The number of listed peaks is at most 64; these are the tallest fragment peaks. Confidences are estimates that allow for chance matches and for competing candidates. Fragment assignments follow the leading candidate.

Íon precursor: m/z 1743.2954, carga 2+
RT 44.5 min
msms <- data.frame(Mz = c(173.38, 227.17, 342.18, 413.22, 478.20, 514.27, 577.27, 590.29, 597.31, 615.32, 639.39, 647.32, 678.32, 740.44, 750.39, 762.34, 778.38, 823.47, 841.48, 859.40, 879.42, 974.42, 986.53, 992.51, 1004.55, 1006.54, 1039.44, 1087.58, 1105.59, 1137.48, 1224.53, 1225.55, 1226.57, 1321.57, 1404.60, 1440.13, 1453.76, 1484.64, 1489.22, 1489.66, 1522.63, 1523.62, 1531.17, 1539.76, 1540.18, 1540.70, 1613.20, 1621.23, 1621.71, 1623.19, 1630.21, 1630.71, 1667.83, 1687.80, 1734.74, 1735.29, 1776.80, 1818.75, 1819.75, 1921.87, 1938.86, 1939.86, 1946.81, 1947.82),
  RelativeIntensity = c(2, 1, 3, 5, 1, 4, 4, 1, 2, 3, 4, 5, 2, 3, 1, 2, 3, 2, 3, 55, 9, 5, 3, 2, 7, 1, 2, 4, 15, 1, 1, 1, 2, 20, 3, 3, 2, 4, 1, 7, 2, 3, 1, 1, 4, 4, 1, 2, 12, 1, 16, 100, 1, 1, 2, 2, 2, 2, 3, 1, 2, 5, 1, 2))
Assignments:
m/z 590.29: y_5
m/z 647.32: y_6
m/z 762.34: y_7
m/z 859.40: y_8
m/z 974.42: y_9
m/z 1137.48: y_10
m/z 1224.53: y_11
m/z 1321.57: y_12
m/z 1484.64: y_13
m/z 1818.75: y_17
m/z 1946.81: y_19
m/z 1630.21: y_31^2
m/z 227.17: b_2
m/z 639.39: b_6
m/z 740.44: b_7
m/z 841.48: b_8
m/z 1004.55: b_9
m/z 1105.59: b_10
m/z 1539.76: b_14
m/z 1667.83: b_16
m/z 1621.23: y_31-H2O^2
m/z 1621.71: y_31-NH3^2
m/z 823.47: b_8-H2O
m/z 986.53: b_9-H2O
m/z 1087.58: b_10-H2O
m/z 342.18: internal PPF
m/z 413.22: internal PPFA
m/z 478.20: internal PN(deam)GHA
m/z 514.27: internal PPFAT
m/z 577.27: internal PN(deam)GHAV
m/z 615.32: internal PPFATT
m/z 1819.75: y_17+i
m/z 1947.82: y_19+i
Call: LLPPFATTYTPSYSGAGGGYYPSYDPN(deam)GHAVTY (firm)
Formula: C163H221N35O51; Calculated mass: 3484.5776 Da; Precursor error: -0.4 ppm; Bond coverage: 17 of 32; Source protein: cytochrome-c oxidase (ctaC2, A0A0D8FR91); Organism: Ferrimicrobium acidiphilum; Observed mass: 3484.576 Da

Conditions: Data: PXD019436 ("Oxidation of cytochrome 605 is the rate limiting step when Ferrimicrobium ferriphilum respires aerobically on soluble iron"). Source species: Ferrimicrobium acidiphilum DSM 19497. Experimental condition: strain: DSM 19497; material: cells. The peptides come from proteins digested with trypsin. Fragmentation by HCD; spectra measured on Orbitrap Fusion.